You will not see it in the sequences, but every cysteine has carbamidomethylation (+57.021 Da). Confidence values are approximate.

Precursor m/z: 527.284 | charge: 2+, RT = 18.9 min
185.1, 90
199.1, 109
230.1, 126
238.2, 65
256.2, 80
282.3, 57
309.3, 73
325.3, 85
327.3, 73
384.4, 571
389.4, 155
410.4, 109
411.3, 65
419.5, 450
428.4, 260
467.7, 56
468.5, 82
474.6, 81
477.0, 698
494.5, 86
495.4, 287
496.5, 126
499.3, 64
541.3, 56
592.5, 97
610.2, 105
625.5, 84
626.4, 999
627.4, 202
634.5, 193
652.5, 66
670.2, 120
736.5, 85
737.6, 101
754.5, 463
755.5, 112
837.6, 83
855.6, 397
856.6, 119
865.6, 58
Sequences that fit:
* TPTQLEGAAR(+10) - 99%
Formula: C37[13C]6H74N10[15N]4O16
Theoretical neutral mass: 1052.5490 Da
Share of listed intensity explained: 81%
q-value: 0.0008
From protein: Metastasis-associated protein MTA2 (Mta2, Q9R190)
Position in protein: 406-415
Neutral mass: 1052.553 Da
Residues the ladder does not order: none
Peak annotations:
185.1	y1
199.1	b2
238.2	y2-H2O
256.2	y2
282.3	b3-H2O
309.3	y3-H2O
327.3	y3
384.4	y4
410.4	b4-H2O
419.5	y8-H2O^2
428.4	b4
477.0	y9^2
495.4	y5-H2O
496.5	y5-H2O M+1
541.3	b5
626.4	y6
627.4	y6 M+1
652.5	b6-H2O
670.2	b6
736.5	y7-H2O
737.6	y7-NH3
754.5	y7
755.5	y7 M+1
837.6	y8-H2O
855.6	y8
856.6	y8 M+1

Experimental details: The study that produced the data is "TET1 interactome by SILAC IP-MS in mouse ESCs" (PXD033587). The sample was prepared from Mus musculus. Sample conditions: material: embryonic stem cells; silac mix: empty vector IP (light) vs Tet1 FLAG IP (heavy). The proteins had been digested by trypsin. Recorded with CID fragmentation (instrument: LTQ Orbitrap Velos). The fragment scans are low resolution (about ±0.5 m/z).